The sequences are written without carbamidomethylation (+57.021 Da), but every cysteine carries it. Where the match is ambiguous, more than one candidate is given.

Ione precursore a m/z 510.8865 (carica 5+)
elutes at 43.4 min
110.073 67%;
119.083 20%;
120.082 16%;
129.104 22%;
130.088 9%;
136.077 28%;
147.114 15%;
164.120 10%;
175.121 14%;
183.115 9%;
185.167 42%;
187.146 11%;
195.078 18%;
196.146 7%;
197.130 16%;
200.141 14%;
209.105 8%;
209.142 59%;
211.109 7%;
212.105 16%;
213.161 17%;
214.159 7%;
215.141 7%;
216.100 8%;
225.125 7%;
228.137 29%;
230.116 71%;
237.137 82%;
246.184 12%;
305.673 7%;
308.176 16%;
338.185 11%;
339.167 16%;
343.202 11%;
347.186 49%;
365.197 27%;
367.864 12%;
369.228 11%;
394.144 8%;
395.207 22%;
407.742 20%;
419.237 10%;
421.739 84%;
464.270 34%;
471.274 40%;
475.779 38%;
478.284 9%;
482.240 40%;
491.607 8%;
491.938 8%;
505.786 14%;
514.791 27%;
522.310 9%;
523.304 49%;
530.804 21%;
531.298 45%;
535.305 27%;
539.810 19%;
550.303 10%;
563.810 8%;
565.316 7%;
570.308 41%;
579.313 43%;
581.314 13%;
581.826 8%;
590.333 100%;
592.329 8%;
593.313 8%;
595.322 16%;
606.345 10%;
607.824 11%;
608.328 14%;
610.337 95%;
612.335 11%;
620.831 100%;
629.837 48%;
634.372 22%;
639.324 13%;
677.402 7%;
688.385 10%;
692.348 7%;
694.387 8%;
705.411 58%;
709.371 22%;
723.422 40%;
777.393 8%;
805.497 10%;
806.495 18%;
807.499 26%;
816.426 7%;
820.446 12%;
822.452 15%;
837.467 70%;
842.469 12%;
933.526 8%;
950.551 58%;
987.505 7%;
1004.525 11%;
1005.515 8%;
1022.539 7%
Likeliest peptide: HVQVAVAHVSETITQLNLSGYRK
P(correct): 99%
Other possibilities: none in contention
Calculated mass: 2549.3714 Da
Error: +9.7 ppm
Source protein: S-phase kinase-associated protein 2 (SKP2, Q13309)
Protein's organism: Homo sapiens
Precursor neutral mass: 2549.396 Da
What each peak is: {"y1 +K": 147.114, "y4 +GYR": 523.304, "y5 +S": 610.337, "y5^2": 305.673, "y6 +L": 723.422, "y7 +N": 837.467, "y7^2": 419.237, "y8 +L": 950.551, "y8^2": 475.779, "y9^2 +Q": 539.810, "y10^2 +T": 590.333, "b2 +HV": 237.137, "b3 +Q": 365.197, "b4 +V": 464.270, "b5 +A": 535.305, "b6 +V": 634.372, "b7 +A": 705.411, "b8 +H": 842.469, "b8^2": 421.739, "b9^2 +V": 471.274, "b10^2 +S": 514.791, "b11^2 +E": 579.313, "b12^2 +T": 629.837, "b14^3 +IT": 491.607, "y1-H2O": 129.104, "y1-NH3": 130.088, "y5-H2O": 592.329, "y5-NH3": 593.313, "y7-NH3": 820.446, "y8-NH3": 933.526, "y9-H2O^2": 530.804, "y9-NH3^2": 531.298, "y10-NH3^2": 581.826, "b3-H2O": 347.186, "b7-NH3": 688.385, "b10-H2O^2": 505.786, "b12-H2O^2": 620.831, "a2": 209.142, "internal-TI-CO": 187.146, "internal-TI-H2O": 197.130, "internal-VQ-CO": 200.141, "internal-AH": 209.105, "internal-TQ-H2O": 212.105, "internal-TI": 215.141, "internal-VQ": 228.137, "internal-TQ": 230.116, "internal-VAH": 308.176, "internal-ITQ": 343.202, "internal-AHVS": 395.207, "immonium H": 110.073, "immonium Y": 136.077, "b14^3 13C": 491.938}

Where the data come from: The sample derives from Homo sapiens. Digested with trypsin. Fragmentation by HCD.